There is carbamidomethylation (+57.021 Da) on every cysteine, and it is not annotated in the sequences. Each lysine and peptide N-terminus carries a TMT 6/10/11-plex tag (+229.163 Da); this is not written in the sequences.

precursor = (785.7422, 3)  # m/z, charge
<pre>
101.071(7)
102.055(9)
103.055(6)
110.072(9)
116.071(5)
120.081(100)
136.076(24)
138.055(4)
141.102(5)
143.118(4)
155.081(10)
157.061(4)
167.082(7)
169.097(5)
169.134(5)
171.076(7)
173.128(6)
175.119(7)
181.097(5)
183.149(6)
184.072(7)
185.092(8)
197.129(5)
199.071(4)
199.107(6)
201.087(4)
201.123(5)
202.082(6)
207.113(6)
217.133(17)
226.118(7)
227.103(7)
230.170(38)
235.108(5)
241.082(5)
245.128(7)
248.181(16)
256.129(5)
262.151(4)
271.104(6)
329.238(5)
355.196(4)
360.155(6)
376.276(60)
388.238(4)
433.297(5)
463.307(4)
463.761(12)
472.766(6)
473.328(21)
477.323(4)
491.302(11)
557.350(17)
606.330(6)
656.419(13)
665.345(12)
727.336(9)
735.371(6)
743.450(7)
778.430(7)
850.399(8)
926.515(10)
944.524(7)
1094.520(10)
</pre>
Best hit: VLDVSNSFAVPFDEDDK - very strong
PTMs: only the fixed ones
Monoisotopic mass: 2354.2048 Da
Precursor mass error: +0.0 ppm
Explained intensity: 48%
Organism: Homo sapiens
Neutral mass: 2354.205 Da
Residues whose order the peaks leave open: L2-D3, N6-S7, F8-V10, P11-F12
What each peak is:
* 102.055 = imm E
* 120.081 = imm F
* 230.170 = whole tag
* 329.238 = b1
* 360.155 = int. PFD
* 376.276 = y1
* 491.302 = y2
* 557.350 = b3
* 606.330 = y3
* 656.419 = b4
* 735.371 = y4
* 743.450 = b5
* 850.399 = y5
* 926.515 = b7-H2O
* 944.524 = b7
* 1094.520 = y7

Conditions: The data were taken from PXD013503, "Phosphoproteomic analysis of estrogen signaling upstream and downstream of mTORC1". Source species: Homo sapiens. The sample: strain: MCF-7; material: cells; mixed conditions: estrogen; estrogen plus rapamycin. Instrument used: Q Exactive.